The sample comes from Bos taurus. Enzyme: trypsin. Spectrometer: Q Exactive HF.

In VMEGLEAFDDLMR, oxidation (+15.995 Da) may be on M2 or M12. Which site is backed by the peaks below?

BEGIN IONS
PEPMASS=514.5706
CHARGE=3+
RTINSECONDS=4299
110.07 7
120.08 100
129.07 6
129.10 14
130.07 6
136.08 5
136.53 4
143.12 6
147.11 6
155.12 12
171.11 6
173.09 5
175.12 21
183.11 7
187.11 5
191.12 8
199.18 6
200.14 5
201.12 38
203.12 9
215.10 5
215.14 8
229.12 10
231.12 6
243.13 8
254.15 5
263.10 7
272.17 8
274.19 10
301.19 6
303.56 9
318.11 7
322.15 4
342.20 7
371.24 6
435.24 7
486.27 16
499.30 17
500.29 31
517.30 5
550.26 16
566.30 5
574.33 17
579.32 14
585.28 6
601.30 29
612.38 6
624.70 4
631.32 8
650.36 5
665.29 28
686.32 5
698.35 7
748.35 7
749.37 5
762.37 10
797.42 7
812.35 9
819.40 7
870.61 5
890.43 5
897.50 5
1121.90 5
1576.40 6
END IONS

site: M12 | peptide: VMEGLEAFDDLM[+15.9949]R. The evidence from y4 at 550.26, y5 at 665.29 and y6 at 812.35 fits M12 and not M2.

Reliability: 0.99
Peaks accounted for: imm. F (120.08), y1 (175.12), a2 (203.12), b2 (231.12), internal MEG (318.11), y2 (322.15), y3-CH4SO (371.24), y3 (435.24), y4-CH4SO (486.27), y4 (550.26), y5-CH4SO (601.30), y5 (665.29), y6 (812.35), y7-CH4SO (819.40)
Probable co-eluting peptide: LDLIAQQMMPEVR [z=3] - b2 (229.12), y2 (274.19), b3 (342.20), y5 (631.32), y6 (762.37), y7 (890.43)